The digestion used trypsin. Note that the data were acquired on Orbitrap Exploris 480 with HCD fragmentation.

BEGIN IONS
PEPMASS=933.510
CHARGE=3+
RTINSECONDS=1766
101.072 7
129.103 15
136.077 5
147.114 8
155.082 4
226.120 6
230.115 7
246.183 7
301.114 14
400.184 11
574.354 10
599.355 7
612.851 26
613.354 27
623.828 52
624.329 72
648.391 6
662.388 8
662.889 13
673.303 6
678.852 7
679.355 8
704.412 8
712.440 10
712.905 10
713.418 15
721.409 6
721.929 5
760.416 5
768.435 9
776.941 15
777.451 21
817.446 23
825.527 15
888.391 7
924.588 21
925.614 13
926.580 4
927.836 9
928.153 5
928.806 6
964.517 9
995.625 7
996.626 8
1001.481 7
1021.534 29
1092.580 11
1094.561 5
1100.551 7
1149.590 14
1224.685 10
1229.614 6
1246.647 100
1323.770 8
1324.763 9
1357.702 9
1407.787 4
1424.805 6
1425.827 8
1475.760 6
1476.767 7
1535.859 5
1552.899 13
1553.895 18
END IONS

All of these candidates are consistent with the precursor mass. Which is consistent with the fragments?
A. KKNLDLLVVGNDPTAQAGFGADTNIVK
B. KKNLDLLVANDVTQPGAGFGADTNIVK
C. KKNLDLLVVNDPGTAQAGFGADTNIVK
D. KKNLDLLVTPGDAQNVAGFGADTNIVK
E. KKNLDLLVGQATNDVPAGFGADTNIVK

The answer is B, KKNLDLLVANDVTQPGAGFGADTNIVK. Matching the b and y ions to the spectrum gives 13 for A, 26 for B, 13 for C, 13 for D and 13 for E.

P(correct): 0.99
Interpreted peaks: 101.072 (imm Q) | 129.103 (b2++) | 147.114 (y1) | 155.082 (internal-PG) | 226.120 (internal-QP) | 230.115 (internal-TQ) | 246.183 (y2) | 301.114 (internal-AND) | 400.184 (internal-VAND) | 574.354 (y5) | 599.355 (b5) | 612.851 (b11++) | 613.354 (b11++ M+1) | 623.828 (y13++) | 624.329 (y13++ M+1) | 662.388 (b12++) | 678.852 (y14-H2O++) | 679.355 (y14-H2O++ M+1) | 712.440 (b6) | 712.905 (b13++) | 760.416 (y7) | 768.435 (b14-NH3++) | 776.941 (b14++) | 817.446 (y8) | 825.527 (b7) | 924.588 (b8) | 927.836 (precursor-NH3+++) | 964.517 (y9) | 995.625 (b9) | 996.626 (b9 M+1) | 1021.534 (y10) | 1092.580 (y11) | 1149.590 (y12) | 1224.685 (b11) | 1229.614 (y13-NH3) | 1246.647 (y13) | 1323.770 (b12) | 1324.763 (b12 M+1) | 1407.787 (b13-NH3) | 1424.805 (b13) | 1475.760 (y15) | 1476.767 (y15 M+1) | 1535.859 (b14-NH3) | 1552.899 (b14) | 1553.895 (b14 M+1)